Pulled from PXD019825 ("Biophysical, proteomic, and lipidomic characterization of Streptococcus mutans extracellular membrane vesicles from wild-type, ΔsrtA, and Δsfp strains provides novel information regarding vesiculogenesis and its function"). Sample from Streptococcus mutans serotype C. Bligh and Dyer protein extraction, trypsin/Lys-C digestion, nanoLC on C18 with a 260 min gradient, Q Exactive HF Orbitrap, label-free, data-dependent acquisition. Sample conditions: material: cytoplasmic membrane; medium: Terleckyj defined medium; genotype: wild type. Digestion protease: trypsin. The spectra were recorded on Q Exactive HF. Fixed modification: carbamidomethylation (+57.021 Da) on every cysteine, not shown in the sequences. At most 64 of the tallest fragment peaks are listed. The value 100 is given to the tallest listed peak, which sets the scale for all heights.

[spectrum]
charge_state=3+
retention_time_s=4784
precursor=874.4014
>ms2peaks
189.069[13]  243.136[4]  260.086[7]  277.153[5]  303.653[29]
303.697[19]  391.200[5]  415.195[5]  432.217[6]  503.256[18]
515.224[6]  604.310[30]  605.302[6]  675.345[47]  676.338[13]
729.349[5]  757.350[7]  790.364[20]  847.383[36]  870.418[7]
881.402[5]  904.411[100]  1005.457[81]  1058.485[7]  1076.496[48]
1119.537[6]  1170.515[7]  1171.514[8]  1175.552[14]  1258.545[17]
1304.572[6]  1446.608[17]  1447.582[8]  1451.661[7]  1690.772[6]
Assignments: 189.07: b2, 260.09: internal SGD, 415.20: y3-NH3, 432.22: y3, 503.26: y4, 515.22: internal HTFE, 604.31: y5, 675.35: y6, 790.36: y7, 847.38: y8, 904.41: y9, 1005.46: y10, 1058.49: y11-H2O, 1076.50: y11, 1170.52: b11, 1171.51: b11 13C, 1175.55: y12, 1446.61: b13, 1451.66: y14
Candidate sequences:
1) GMSGDELELHTFEVATGGDATAQER - 0.99
Chemical formula: C108H169N31O43S
Theoretical neutral mass: 2620.1711 Da
Share of listed intensity explained: 76%
Backbone bonds with an ion: 12 of 24
Organism: Streptococcus mutans
Measured neutral mass: 2620.182 Da
Residues the ladder does not order: G1-M2, S3-T11, F12-E13, Q23-R25